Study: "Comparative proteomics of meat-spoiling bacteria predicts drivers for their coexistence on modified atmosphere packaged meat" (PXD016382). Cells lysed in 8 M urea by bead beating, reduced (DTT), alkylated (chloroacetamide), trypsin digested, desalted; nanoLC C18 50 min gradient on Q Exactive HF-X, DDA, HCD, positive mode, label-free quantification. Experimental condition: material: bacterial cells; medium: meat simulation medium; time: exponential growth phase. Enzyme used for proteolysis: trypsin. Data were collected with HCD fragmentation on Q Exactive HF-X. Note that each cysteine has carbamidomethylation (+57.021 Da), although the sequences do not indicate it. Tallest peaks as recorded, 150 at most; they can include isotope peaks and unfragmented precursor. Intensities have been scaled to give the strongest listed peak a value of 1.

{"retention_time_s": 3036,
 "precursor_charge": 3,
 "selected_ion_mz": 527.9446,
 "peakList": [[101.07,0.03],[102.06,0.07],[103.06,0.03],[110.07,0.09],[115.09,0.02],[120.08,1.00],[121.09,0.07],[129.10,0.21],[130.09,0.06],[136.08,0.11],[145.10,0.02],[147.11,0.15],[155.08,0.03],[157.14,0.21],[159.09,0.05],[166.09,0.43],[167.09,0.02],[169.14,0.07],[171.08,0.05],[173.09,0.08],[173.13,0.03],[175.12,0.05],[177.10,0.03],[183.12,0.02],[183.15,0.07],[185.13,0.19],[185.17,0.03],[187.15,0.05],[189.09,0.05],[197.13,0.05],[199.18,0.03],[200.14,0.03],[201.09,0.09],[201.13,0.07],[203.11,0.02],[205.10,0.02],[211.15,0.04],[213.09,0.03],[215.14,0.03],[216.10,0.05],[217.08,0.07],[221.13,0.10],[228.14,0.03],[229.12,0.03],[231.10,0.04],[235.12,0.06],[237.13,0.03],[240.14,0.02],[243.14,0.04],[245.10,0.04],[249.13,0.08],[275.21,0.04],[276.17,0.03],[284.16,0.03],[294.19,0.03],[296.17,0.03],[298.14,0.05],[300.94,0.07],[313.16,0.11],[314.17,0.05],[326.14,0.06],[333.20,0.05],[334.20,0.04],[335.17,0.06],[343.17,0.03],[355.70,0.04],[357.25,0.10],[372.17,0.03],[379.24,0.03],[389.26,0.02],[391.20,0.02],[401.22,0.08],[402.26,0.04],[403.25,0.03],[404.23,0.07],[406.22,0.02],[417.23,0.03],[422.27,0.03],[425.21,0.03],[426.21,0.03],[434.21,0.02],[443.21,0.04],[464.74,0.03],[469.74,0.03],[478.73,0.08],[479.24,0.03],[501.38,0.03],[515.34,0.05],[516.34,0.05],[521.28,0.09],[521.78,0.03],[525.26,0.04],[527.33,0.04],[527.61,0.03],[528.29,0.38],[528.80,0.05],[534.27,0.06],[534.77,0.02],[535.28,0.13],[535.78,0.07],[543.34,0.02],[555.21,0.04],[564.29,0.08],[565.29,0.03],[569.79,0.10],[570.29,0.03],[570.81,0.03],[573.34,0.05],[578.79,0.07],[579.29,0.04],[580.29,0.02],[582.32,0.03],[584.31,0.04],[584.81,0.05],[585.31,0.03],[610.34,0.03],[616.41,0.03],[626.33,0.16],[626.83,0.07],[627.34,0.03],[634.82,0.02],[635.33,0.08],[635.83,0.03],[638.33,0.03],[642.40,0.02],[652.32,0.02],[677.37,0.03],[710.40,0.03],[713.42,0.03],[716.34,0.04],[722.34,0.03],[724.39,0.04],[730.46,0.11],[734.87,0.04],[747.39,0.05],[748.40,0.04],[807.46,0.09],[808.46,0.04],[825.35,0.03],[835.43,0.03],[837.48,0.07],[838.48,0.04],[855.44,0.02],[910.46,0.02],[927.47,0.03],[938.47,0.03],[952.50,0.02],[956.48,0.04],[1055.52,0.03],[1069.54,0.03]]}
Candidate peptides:
- IAETEKYPHVTFF	99%
Chemical formula: C76H108N16O21
Monoisotopic mass: 1580.7875 Da
Precursor mass error: +15.5 ppm
Matched intensity: 36%
Measured neutral mass: 1580.812 Da
Labelled peaks:
immonium E	102.06
immonium H	110.07
immonium F	120.08
immonium F isotope	121.09
immonium Y	136.08
a2	157.14
y1	166.09
y1 isotope	167.09
b2	185.13
b3-H2O	296.17
y2	313.16
b3	314.17
b9^2	535.28
b9^2 isotope	535.78
b10^2	584.81
b10^2 isotope	585.31
b11-H2O^2	626.33
b11-H2O^2 isotope	626.83
b11-H2O^2 2nd isotope	627.34
y10^2	634.82
b11^2	635.33
b11^2 isotope	635.83
y12^2	734.87
y6	747.39
y6 isotope	748.40
b7	835.43
y7	910.46
b9	1069.54